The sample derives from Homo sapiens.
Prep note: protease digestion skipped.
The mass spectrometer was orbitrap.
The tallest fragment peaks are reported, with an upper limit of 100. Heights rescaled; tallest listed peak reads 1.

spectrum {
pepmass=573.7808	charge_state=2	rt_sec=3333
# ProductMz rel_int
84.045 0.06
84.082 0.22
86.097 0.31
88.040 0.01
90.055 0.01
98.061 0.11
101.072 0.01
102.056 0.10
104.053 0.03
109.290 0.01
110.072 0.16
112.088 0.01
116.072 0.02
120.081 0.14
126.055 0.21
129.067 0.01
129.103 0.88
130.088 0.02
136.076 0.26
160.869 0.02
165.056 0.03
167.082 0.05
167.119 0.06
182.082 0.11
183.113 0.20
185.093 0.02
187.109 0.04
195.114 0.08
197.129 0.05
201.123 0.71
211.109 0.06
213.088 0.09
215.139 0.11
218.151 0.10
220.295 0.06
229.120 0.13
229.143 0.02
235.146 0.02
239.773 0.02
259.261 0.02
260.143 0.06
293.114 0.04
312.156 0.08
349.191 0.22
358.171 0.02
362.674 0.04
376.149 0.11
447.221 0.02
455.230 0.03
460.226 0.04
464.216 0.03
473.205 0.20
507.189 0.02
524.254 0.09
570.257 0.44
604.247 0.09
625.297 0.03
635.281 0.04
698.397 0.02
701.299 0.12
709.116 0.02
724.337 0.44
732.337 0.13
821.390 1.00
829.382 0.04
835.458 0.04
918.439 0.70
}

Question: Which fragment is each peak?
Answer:
84.05 E-H2O immonium
84.08 K-NH3 immonium
88.04 D immonium
90.06 y1
102.06 a1
104.05 M immonium
136.08 Y immonium
167.12 PP-CO internal
195.11 PP internal
197.13 VP internal
201.12 a2
211.11 b2-H2O
218.15 y2
229.12 b2
260.14 MK internal
349.19 y3
362.67 y6++
376.15 PYD internal
455.23 PPPY internal
464.22 y4
473.21 PPYD internal
507.19 PYDM internal
570.26 PPPYD internal
604.25 PPYDM internal
701.30 PPPYDM internal
724.34 y6
732.34 PPYDMK internal
821.39 y7
918.44 y8

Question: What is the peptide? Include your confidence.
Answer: EVPPPYDMKA [secure, 99%]